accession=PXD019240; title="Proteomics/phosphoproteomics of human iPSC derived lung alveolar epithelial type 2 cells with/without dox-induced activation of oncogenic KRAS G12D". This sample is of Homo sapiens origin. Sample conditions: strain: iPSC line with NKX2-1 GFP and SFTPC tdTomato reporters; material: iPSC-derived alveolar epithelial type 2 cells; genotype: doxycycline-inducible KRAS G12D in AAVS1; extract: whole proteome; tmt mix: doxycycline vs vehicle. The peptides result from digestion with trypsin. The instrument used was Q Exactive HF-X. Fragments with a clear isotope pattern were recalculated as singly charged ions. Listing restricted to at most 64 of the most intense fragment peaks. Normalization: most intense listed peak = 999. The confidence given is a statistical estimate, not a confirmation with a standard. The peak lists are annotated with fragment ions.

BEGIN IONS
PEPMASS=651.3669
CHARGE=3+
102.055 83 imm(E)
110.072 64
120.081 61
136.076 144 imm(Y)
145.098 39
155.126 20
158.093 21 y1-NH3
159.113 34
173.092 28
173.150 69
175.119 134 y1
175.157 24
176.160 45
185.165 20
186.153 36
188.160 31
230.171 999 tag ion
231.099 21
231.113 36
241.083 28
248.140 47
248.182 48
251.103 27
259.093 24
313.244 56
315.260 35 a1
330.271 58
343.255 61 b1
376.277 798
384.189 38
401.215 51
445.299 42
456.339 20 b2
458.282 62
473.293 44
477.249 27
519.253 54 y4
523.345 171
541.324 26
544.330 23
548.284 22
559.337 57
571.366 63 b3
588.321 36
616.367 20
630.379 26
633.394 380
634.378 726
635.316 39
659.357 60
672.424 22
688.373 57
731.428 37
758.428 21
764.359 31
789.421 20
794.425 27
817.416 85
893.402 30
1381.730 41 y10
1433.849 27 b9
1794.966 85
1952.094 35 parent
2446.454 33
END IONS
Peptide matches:
  (tmt)-LIDYGK(tmt)LGDTNER [strong]
Modifications: a TMT 6/10/11-plex tag on the N-terminus and a TMT 6/10/11-plex tag on K6
Formula: C80[13C]8H144N20[15N]2O27
Precursor error: +0.4 ppm
Bond coverage: 5 of 12
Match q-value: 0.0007
Protein match: Large ribosomal subunit protein bL17m (MRPL17, Q9NRX2)
Taxon: Homo sapiens
Measured neutral mass: 1951.079 Da